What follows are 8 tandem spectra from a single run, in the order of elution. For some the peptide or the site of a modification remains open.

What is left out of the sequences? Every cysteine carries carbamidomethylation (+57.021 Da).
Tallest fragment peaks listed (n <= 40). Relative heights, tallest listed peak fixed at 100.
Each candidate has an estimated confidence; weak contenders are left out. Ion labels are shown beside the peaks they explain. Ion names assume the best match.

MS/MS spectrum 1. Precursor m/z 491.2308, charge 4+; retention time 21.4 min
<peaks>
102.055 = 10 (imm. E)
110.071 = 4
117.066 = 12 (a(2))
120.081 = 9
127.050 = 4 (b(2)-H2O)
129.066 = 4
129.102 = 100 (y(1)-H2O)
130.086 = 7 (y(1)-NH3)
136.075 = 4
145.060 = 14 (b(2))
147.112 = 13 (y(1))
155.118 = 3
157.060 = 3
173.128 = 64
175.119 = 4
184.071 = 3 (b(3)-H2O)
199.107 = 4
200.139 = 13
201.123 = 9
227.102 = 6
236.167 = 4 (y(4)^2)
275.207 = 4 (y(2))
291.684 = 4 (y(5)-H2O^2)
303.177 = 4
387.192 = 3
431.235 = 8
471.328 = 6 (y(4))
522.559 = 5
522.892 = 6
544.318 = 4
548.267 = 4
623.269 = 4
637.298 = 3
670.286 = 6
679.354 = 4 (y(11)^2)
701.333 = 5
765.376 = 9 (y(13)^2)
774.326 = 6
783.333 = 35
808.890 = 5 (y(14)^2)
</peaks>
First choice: GSGGSSGDELREDDEPVKK (strong, 90%)
Share of listed intensity explained: 48%

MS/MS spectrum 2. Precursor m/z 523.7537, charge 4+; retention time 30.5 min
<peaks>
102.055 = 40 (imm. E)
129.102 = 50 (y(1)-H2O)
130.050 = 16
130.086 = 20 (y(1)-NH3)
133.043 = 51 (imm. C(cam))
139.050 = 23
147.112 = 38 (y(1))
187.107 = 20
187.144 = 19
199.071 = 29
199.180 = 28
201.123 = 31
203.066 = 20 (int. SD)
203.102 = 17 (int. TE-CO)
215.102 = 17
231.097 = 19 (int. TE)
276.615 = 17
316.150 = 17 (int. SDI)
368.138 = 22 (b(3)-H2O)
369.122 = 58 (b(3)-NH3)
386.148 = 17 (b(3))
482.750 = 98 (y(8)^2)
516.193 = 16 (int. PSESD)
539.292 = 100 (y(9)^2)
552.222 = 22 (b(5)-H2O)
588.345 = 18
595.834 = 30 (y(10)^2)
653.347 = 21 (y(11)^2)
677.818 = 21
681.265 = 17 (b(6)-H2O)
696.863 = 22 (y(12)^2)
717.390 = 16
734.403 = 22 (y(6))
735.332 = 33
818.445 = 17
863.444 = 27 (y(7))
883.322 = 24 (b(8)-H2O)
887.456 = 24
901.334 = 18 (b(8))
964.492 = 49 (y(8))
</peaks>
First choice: QPCPSESDIITEEDKSKK selected as M+1 (strong, 90%)
Share of listed intensity explained: 72%

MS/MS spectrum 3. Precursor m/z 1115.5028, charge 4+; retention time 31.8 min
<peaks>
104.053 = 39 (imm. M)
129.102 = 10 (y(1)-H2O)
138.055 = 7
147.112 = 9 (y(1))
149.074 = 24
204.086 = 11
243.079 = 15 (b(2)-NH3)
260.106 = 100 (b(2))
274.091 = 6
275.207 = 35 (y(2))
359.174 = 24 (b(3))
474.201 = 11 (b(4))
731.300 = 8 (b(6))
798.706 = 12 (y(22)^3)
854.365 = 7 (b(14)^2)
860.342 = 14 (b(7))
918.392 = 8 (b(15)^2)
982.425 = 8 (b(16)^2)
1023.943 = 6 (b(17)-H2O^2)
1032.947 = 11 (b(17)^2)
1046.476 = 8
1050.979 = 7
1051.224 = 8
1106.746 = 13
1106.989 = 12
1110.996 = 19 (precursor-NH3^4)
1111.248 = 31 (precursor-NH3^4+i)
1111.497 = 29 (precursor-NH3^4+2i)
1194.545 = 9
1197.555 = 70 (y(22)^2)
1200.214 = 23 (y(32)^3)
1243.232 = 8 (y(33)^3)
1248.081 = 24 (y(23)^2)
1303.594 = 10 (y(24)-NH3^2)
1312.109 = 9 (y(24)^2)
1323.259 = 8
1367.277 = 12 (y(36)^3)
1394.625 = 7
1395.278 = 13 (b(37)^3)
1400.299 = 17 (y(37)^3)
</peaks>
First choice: MQVDQEEPHVEEQQQQTPAENKAESEEMETSQAGSKDKK selected as M+1 (strong, 90%)
Share of listed intensity explained: 83%

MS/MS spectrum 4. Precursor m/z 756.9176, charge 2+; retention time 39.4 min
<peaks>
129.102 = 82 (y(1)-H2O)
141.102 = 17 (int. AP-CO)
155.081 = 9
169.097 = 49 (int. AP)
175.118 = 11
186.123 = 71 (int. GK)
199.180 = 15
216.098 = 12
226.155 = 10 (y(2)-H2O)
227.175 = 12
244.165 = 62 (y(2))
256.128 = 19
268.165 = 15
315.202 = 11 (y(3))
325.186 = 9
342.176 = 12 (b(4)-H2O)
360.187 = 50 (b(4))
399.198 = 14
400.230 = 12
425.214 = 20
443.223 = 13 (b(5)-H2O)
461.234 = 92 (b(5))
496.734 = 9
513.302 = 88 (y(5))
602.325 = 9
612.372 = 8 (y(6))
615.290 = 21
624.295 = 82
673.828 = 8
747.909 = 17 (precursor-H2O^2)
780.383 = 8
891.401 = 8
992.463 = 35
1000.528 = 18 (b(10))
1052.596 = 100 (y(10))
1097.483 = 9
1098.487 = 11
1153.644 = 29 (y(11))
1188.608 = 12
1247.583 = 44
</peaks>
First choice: SSGKTPETLVPTAPK (strong, 90%)
Share of listed intensity explained: 64%

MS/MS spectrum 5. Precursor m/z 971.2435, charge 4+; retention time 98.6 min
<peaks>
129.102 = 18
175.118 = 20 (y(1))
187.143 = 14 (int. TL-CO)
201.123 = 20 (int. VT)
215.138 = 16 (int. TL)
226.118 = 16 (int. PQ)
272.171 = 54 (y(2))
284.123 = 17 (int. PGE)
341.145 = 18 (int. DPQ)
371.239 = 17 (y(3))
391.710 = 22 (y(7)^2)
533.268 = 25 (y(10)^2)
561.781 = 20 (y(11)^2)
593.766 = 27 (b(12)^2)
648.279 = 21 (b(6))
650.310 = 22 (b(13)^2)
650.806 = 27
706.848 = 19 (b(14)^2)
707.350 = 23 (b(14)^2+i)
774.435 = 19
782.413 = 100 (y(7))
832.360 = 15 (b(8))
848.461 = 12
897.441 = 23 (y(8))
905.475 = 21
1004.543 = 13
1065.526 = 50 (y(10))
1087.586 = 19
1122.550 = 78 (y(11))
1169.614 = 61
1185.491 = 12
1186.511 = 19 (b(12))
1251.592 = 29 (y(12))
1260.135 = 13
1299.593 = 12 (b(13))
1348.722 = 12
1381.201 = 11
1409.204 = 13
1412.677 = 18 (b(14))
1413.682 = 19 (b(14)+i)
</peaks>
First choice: SSDKTEPSPGEAILPQKPSPNVGVTLEGPADPQADVPR selected as M+1 (moderate, 70%); or SSDKTEPSPGEAILPQKPSPN[+0.9840]VGVTLEGPADPQADVPR (very weak, 10%); or SSDKTEPSPGEAILPQ[+0.9840]KPSPNVGVTLEGPADPQADVPR (very weak, 5%)

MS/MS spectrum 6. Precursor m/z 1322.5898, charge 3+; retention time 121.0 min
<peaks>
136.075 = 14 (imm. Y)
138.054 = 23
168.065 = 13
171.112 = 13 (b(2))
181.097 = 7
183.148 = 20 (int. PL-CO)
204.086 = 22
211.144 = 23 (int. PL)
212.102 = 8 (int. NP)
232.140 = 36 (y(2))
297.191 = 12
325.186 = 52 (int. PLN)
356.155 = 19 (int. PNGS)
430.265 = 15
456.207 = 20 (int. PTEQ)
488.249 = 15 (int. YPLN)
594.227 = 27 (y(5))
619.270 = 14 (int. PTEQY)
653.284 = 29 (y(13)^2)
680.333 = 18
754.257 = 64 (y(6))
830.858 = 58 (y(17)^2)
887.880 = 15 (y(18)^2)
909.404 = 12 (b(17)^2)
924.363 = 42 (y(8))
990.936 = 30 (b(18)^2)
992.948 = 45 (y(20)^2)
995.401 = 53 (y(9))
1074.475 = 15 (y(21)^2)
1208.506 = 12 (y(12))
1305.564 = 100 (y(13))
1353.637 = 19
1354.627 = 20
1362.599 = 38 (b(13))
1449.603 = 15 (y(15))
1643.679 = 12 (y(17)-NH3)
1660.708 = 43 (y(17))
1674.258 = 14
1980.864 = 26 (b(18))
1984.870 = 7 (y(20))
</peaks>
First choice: GLAPLHWADDDGNPTEQYPLNPNGSPGGVAGICSCDGR selected as M+1 (strong, 90%)
Share of listed intensity explained: 84%

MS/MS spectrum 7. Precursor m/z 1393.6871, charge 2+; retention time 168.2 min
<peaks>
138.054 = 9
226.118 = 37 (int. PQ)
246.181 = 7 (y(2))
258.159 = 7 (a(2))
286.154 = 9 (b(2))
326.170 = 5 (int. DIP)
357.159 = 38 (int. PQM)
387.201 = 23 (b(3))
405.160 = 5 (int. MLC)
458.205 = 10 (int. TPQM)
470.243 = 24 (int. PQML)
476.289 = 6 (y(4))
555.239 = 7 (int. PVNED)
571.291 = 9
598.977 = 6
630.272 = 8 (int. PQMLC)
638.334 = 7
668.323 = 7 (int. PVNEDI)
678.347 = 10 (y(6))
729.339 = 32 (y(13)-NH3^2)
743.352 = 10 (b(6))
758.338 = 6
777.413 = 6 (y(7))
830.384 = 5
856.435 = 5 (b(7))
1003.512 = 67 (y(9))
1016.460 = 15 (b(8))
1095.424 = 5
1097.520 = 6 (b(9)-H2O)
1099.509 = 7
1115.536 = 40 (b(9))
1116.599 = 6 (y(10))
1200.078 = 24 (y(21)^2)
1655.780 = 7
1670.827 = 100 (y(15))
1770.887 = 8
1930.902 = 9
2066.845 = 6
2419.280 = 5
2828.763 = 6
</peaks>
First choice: WVTPQMLCVPVNEDIPEVSDMVVK selected as M+1 (strong, 90%)
Share of listed intensity explained: 85%

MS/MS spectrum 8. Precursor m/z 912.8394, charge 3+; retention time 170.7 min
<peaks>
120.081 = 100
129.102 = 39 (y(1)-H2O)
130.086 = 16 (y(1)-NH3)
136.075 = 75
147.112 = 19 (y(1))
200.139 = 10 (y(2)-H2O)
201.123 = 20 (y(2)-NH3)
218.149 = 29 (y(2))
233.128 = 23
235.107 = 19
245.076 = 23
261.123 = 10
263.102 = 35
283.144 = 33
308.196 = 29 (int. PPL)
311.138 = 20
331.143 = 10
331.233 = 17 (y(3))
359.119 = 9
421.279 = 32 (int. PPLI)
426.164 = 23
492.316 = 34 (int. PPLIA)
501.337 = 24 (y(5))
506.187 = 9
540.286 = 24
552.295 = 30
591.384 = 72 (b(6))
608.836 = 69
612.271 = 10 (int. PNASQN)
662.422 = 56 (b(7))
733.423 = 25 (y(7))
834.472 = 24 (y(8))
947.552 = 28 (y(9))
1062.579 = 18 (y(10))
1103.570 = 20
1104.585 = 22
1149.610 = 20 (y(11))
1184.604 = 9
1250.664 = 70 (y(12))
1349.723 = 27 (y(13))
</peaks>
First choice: VAPPLIAPNASQNLVTSDLTTMGLIAK selected as M+1 (strong, 90%)
Share of listed intensity explained: 52%

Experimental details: Sample from Homo sapiens. Recorded for this sample: method: strong cation exchange fractionation; extract: strong cation exchange peptide fraction; fraction: SCX fraction 4. For digestion, trypsin was used. Tandem mass spectra were obtained by HCD.